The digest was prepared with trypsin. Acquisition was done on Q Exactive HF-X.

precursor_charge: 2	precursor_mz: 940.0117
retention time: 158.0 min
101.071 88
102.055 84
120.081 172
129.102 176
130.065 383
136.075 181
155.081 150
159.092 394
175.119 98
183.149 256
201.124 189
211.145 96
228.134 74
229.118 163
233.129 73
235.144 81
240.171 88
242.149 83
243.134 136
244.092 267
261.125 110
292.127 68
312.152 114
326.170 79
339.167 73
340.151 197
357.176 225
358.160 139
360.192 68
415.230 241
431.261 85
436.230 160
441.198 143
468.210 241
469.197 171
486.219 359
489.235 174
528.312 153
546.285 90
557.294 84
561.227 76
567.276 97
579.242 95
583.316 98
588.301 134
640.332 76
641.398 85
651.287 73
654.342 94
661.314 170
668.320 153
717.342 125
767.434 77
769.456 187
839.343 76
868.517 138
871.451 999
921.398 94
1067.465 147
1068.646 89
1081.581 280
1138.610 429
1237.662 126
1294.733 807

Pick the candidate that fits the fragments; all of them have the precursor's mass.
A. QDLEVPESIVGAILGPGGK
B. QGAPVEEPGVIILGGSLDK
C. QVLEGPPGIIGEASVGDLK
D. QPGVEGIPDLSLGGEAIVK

A - QDLEVPESIVGAILGPGGK. Matched b and y ions per candidate: 10 for A, 0 for B, 1 for C and 0 for D.

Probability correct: 99%
Peak assignments:
a1	101.07
imm. E	102.06
y1-H2O	129.10
internal-VGA	228.13
internal-GAI	242.15
b2	244.09
internal-EVP	326.17
b3-H2O	339.17
b3-NH3	340.15
b3	357.18
internal-DLE	358.16
y5	415.23
b4-H2O	468.21
b4-NH3	469.20
b4	486.22
y6	528.31
b5-H2O	567.28
y7	641.40
y9	769.46
y10	868.52
y12	1068.65
y14	1294.73